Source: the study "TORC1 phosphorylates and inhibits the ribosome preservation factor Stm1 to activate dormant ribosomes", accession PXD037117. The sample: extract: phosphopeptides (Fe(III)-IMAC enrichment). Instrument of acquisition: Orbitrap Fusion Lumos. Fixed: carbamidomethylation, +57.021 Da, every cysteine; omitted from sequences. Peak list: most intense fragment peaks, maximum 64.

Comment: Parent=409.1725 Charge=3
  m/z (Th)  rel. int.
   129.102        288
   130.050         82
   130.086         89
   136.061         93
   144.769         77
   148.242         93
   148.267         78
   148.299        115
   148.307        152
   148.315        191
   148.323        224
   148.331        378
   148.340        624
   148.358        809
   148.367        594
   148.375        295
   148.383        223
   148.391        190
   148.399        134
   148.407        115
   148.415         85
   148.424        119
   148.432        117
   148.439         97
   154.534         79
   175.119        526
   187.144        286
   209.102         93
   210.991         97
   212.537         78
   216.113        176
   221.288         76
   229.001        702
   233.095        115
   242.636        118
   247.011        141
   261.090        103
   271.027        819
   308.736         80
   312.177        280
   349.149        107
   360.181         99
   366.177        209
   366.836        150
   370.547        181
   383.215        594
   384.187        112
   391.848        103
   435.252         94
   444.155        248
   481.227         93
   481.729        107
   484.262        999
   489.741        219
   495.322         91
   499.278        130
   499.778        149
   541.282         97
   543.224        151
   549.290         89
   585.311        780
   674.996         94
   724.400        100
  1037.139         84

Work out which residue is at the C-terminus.
That is arginine (R).

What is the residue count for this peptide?
Length: 10 residues.

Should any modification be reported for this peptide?
Yes, this peptide has phosphorylation on S3.

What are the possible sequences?
MES[+79.9663]NVTTAHR 99%

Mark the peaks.
y1 +R at 175.12 | y2 +H at 312.18 | y3 +A at 383.22 | y4 +T at 484.26 | y4^2+ at 242.64 | y5 +T at 585.31 | b2 +ME at 261.09 | b4-H3PO4 at 444.16 | b5-H3PO4 at 543.22 | a2 at 233.10

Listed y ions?
y1, y2, y3, y4 and y5.

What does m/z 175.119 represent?
Peak at m/z 175.119, assigned y1: the last residue (R), charge 1+.

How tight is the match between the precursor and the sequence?
m/z calculated: 409.1726. Resulting error: -0.1 ppm.

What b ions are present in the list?
b2.